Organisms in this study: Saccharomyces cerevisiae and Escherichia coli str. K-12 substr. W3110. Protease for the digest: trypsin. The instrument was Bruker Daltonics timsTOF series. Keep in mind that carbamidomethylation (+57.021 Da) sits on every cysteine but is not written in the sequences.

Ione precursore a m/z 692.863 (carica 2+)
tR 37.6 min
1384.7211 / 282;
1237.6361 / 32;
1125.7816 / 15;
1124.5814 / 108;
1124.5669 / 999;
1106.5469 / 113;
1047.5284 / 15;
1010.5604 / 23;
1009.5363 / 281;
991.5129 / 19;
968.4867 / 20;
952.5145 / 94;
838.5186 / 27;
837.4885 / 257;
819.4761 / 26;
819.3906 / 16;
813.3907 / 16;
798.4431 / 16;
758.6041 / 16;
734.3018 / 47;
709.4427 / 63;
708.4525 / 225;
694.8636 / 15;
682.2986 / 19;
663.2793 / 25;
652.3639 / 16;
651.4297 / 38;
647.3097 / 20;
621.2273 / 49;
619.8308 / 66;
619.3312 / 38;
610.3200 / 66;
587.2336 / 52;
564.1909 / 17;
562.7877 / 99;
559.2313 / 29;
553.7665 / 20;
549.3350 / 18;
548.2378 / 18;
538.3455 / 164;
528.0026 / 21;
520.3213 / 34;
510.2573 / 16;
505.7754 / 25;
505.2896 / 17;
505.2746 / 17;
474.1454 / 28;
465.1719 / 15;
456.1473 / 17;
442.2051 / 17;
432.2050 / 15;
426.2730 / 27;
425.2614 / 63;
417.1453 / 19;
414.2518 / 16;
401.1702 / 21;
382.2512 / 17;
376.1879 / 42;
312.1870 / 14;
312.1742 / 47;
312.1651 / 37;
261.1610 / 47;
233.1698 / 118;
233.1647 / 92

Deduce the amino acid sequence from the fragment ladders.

The precursor is at m/z 692.863, its charge is 2+, and its neutral mass is 1383.711 Da.

y-ion ladder, read starting at the C-terminus, from H2O plus a proton (19.018):
y2 312.1742: +293.1564 = a gap (could be H + R, in either order)
y3 425.2614: +113.0872 = L/I
y4 538.3455: +113.0841 = L/I
y5 651.4297: +113.0842 = L/I
y6 708.4525: +57.0228 = G
y7 837.4885: +129.0360 = E
y8 952.5145: +115.0260 = D
y9 1009.5363: +57.0218 = G
y10 1124.5669: +115.0306 = D
y11 1237.6361: +113.0692 = L/I
Whole peptide (MH+) minus the last y ion: 147.08 = F

b fragments, read from the N-terminus, starting with one proton (1.007):
b2 261.1610: +260.1537 = a gap (could be F + L/I, in either order)
b3 376.1879: +115.0269 = D
b5 548.2378: +172.0499 = a gap (could be D + G, in either order)
b? 734.3018: +186.0640 = a gap (could be W, or A + D, or E + G, in either order)

These singly charged ions give only part of the sequence: FLDGDEGLLL[293.1564]. Mass does not tell L from I, so L stands for either.

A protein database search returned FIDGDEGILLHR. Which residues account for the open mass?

HR accounts for the 293.1564 gap (calc. 293.160).
Its calculated mass is 1383.715 Da, and the precursor gives 1383.711.

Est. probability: 99%
What each peak is: 233.1647 -> a_2, 261.1610 -> b_2, 312.1742 -> y_2, 376.1879 -> b_3, 425.2614 -> y_3, 505.2746 -> y_9^2+, 538.3455 -> y_4, 548.2378 -> b_5, 562.7877 -> y_10^2+, 610.3200 -> y_11-18^2+, 619.3312 -> y_11^2+, 651.4297 -> y_5, 708.4525 -> y_6, 734.3018 -> b_7, 819.4761 -> y_7-18, 837.4885 -> y_7, 952.5145 -> y_8, 991.5129 -> y_9-18, 1009.5363 -> y_9, 1106.5469 -> y_10-18, 1124.5669 -> y_10, 1237.6361 -> y_11, 1384.7211 -> precursor